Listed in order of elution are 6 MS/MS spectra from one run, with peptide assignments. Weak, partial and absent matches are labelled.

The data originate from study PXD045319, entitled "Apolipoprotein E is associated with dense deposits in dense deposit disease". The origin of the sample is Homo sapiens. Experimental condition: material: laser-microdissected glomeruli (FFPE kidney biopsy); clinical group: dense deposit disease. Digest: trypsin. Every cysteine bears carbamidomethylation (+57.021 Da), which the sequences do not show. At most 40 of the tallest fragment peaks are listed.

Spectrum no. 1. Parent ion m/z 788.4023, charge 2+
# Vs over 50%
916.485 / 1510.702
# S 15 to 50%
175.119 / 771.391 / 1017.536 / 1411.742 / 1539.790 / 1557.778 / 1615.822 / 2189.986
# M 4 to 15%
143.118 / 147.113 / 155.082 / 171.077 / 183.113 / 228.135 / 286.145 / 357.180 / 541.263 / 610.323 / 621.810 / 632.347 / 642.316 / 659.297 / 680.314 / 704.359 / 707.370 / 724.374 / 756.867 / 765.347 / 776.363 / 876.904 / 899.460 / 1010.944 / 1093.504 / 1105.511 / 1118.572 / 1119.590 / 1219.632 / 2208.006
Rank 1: AGVETTTPSK[Methyl]QSNNK (75%)
Peaks accounted for: 147.113: y1, 916.485: y8, 1017.536: y9, 1118.572: y10, 1219.632: y11, 610.323: y11(2+), 724.374: y13(2+), 228.135: b3, 357.180: b4, 899.460: y8-NH3, 541.263: b6-H2O, 642.316: b7-H2O

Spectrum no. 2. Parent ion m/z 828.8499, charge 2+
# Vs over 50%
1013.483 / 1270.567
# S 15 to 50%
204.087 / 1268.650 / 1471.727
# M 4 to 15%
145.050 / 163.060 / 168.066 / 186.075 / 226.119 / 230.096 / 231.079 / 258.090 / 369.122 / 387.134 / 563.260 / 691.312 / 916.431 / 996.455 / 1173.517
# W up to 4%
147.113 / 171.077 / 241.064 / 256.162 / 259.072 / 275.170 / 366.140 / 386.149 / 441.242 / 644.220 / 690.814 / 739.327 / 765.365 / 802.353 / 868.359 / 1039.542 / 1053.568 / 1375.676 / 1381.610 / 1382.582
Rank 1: CPQ[Deamidated]PCPPQQCQQK (99%)
Peaks accounted for: 147.113: y1, 275.170: y2, 563.260: y4, 691.312: y5, 916.431: y7, 1013.483: y8, 1173.517: y9, 1270.567: y10, 258.090: b2, 387.134: b3, 644.220: b5, 802.353: y6-NH3, 996.455: y8-NH3, 1382.582: y11-NH3, 369.122: b3-H2O, 230.096: a2, 226.119: internal PQ

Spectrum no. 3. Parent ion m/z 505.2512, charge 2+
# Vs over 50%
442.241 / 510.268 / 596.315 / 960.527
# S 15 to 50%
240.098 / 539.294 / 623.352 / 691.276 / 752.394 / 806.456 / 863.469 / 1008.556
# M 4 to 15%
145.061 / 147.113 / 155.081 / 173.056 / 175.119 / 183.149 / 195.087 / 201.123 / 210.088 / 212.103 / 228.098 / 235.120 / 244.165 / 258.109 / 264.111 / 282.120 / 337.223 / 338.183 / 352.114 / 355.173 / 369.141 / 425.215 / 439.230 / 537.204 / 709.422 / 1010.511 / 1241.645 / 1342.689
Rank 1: EQEIATYR (99%)
Peaks accounted for: 175.119: y1, 338.183: y2, 439.230: y3, 510.268: y4, 623.352: y5, 752.394: y6, 258.109: b2, 240.098: b2-H2O, 369.141: b3-H2O

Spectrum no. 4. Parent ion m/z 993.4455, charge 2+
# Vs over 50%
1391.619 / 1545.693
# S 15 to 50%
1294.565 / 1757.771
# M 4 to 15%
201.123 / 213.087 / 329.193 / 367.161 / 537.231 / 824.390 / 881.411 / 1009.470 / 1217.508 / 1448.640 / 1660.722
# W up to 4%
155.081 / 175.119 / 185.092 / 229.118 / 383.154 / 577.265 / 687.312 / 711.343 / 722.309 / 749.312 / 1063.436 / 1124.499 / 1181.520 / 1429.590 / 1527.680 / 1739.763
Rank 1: DIPDPGPP[Oxidation]GDQGP[Oxidation]P[Oxidation]GPDGPR (65%)
Peaks accounted for: 175.119: y1, 329.193: y3, 711.343: y7, 824.390: y8, 881.411: y9, 1009.470: y10, 1124.499: y11, 1181.520: y12, 1294.565: y13, 1391.619: y14, 1448.640: y15, 1545.693: y16, 1660.722: y17, 1757.771: y18, 229.118: b2, 687.312: y14-H2O(2+), 1527.680: y16-H2O, 1739.763: y18-H2O, 577.265: b6-H2O, 201.123: a2, 155.081: internal PG, 185.092: internal PD-CO, 213.087: internal PD, 367.161: internal PDPG, 383.154: internal PP[Oxidation]GD, 537.231: internal PGPP[Oxidation]GD

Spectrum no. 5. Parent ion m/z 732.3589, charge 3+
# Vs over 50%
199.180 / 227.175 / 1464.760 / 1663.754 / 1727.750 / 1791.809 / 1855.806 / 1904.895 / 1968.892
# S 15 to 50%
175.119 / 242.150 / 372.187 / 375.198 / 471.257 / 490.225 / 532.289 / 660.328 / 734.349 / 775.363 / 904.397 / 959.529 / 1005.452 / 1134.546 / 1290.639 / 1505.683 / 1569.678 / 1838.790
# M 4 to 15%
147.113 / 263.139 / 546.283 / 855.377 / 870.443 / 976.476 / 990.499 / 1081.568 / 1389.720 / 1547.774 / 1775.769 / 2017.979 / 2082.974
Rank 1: no confident match

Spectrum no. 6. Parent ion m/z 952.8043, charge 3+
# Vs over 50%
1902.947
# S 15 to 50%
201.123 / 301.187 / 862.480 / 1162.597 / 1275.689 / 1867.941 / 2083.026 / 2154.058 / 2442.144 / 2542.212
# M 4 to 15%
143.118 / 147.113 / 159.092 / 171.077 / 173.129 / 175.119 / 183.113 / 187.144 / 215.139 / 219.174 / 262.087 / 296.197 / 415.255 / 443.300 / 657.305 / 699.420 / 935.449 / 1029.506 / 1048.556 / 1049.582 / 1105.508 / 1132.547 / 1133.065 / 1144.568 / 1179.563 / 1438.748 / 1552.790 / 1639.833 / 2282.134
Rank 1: VTITCQASQDISNYLNWYQQK[Methyl]PGK (90%)
Peaks accounted for: 147.113: y1, 301.187: y3, 443.300: y4, 699.420: y6, 862.480: y7, 1048.556: y8, 1162.597: y9, 1275.689: y10, 1438.748: y11, 1552.790: y12, 1639.833: y13, 1867.941: y15, 2083.026: y17, 2154.058: y18, 2282.134: y19, 2442.144: y20, 201.123: b2, 415.255: b4, 1132.547: y19-H2O(2+), 1133.065: y19-NH3(2+), 183.113: b2-H2O, 296.197: b3-H2O, 173.129: a2, 187.144: internal TI-CO, 215.139: internal TI, 262.087: internal TC, 159.092: immonium W